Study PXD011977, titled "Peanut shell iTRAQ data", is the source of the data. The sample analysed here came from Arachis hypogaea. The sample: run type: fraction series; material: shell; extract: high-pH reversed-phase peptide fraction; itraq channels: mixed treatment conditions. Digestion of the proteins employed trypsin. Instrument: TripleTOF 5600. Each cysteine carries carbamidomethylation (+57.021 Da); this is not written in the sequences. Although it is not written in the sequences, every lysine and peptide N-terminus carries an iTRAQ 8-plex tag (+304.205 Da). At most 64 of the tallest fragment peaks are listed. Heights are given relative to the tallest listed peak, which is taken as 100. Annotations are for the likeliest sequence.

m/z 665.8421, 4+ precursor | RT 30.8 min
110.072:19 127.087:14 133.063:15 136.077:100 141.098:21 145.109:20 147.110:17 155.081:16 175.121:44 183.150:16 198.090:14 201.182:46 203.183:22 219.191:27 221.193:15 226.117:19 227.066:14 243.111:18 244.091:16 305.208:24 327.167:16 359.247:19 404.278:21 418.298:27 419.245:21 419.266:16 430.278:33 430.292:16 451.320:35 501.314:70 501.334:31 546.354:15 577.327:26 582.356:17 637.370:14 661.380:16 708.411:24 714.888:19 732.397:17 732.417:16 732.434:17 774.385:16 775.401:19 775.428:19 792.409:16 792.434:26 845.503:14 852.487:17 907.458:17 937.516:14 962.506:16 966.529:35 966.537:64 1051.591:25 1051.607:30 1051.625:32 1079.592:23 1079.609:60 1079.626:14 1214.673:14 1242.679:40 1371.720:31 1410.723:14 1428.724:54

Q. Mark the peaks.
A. [(136.077, "immonium Y"), (175.121, "y1"), (359.247, "y3"), (430.278, "y4"), (501.314, "y5"), (714.888, "b9^2"), (775.401, "y7-NH3"), (792.434, "y7"), (852.487, "b4"), (907.458, "y8"), (966.529, "b5"), (1051.625, "a6"), (1079.609, "b6"), (1242.679, "b7"), (1371.720, "b8"), (1410.723, "b9-H2O"), (1428.724, "b9")]

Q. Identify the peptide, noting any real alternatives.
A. YRVENLYEGPLDDQYAAAIR
Estimated confidence: near certain, 99%

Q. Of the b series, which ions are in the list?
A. b4, b5, b6, b7, b8 and b9.

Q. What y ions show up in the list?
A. y1, y3, y4, y5, y7 and y8.

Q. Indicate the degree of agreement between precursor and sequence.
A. -5.9 ppm, based on a calculated m/z of 665.8460.

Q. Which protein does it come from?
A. Tr-type G domain-containing protein (Ahy_B08g091358, A0A444Y212), residues 478 to 497 (not unique: other genes encoding it, 5).